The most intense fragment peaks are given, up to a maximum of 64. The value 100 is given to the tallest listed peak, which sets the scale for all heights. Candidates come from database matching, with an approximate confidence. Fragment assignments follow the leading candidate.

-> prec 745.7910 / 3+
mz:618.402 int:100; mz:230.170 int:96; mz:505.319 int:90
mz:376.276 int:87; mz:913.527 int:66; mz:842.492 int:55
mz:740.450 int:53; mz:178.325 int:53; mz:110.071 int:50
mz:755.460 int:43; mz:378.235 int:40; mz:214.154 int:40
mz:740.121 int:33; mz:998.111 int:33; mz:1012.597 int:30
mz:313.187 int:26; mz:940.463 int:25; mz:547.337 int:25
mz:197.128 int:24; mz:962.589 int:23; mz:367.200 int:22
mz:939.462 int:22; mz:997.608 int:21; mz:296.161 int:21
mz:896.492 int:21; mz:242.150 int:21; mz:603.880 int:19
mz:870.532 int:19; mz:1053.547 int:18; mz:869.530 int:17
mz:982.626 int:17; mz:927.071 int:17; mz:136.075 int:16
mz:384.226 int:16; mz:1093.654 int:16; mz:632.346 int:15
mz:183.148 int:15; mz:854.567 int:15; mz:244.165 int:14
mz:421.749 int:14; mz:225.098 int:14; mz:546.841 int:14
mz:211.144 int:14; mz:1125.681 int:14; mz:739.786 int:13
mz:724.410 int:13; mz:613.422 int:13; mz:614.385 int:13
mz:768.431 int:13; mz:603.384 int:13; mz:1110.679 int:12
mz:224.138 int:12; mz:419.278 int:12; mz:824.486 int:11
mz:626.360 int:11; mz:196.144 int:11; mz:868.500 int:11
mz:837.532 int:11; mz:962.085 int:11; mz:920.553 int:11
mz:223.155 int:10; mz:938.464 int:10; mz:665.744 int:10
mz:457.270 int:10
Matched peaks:
376.276 → y1
505.319 → y2
618.402 → y3
755.460 → y4
378.235 → y4^2+
842.492 → y5
421.749 → y5^2+
913.527 → y6
457.270 → y6^2+
1012.597 → y7
1125.681 → y8
962.085 → y13^2+
997.608 → y14^2+
242.150 → b2
313.187 → b3
384.226 → b4
854.567 → b6
982.626 → b7
1110.679 → b8
824.486 → y5-H2O
896.492 → y6-NH3
224.138 → b2-H2O
296.161 → b3-NH3
367.200 → b4-NH3
837.532 → b6-NH3
419.278 → b6-NH3^2+
1093.654 → b8-NH3
546.841 → b8-H2O^2+
547.337 → b8-NH3^2+
603.384 → b9-H2O^2+
603.880 → b9-NH3^2+
214.154 → a2
739.786 → precursor-H2O^3+
740.121 → precursor-NH3^3+
225.098 → SH internal
613.422 → AALK(tmt) internal
614.385 → K(tmt)QQ internal
110.071 → immonium H
230.170 → tag ion
740.450 → precursor-NH3^3+ 13C
962.589 → y13^2+ 13C
998.111 → y14^2+ 13C
Rank 1: QLAALK(tmt)QQLVASHLEK(tmt)
Assignment confidence: 99%
Formula: C95[13C]8H177N25[15N]2O27 | Error: -0.2 ppm | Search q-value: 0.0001 | Order not shown by the fragments: Q1-L2, L5-K6

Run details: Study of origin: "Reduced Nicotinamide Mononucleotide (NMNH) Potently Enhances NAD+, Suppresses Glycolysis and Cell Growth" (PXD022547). The origin of the sample is Homo sapiens. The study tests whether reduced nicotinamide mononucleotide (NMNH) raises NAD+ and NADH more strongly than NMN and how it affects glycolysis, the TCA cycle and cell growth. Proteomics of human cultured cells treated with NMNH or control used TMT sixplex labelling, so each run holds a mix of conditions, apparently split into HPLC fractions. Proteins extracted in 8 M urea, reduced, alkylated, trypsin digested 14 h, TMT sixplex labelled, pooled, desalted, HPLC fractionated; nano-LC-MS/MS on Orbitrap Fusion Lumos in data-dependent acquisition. The sample: material: cultured cells. The enzyme used for digestion was trypsin. The spectra come from Orbitrap Fusion Lumos, and fragmentation was by HCD.